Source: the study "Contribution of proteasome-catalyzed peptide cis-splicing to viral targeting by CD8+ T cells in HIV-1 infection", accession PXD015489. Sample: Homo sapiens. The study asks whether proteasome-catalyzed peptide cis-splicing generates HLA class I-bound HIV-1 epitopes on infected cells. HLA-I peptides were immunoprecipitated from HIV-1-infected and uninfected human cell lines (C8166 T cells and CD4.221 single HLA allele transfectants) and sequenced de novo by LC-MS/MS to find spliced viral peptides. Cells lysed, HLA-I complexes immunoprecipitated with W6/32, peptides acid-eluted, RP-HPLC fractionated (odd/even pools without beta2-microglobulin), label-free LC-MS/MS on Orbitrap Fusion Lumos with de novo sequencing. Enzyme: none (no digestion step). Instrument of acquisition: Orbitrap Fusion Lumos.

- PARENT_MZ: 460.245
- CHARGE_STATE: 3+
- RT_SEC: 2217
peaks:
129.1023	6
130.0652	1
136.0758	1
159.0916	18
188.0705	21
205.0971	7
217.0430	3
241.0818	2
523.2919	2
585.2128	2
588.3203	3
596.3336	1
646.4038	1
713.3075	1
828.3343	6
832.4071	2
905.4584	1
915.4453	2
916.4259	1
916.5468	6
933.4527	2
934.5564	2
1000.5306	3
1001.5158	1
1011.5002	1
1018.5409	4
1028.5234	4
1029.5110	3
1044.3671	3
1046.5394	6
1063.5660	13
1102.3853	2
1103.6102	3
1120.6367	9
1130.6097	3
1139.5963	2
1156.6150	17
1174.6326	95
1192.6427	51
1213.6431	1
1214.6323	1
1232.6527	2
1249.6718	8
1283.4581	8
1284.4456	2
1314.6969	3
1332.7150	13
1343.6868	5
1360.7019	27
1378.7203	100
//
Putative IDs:
1. EENRFRTLKW (very high, 99%)
Modifications: none
Bonds covered: 6 of 9
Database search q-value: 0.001
Protein match: Holliday junction recognition protein (HJURP, Q8NCD3)
Location: 400-409
Protein's organism: Homo sapiens
Observed mass: 1377.713 Da
Residues whose order the peaks leave open: N3-R6
Fragment assignments: 1378.7203 precursor+; 1174.6326 b9+; 159.0916 immonium W; 1156.6150 b9-H2O+; 1120.6367 y8+; 1249.6718 y9+; 205.0971 y1+; 1046.5394 b8+; 1028.5234 b8-H2O+; 1018.5409 a8+; 1103.6102 y8-NH3+; 1029.5110 b8-NH3+; 915.4453 b7-H2O+; 832.4071 b6+; 933.4527 b7+; 1232.6527 y9-NH3+; 241.0818 b2-H2O+; 905.4584 a7+; 916.4259 b7-NH3+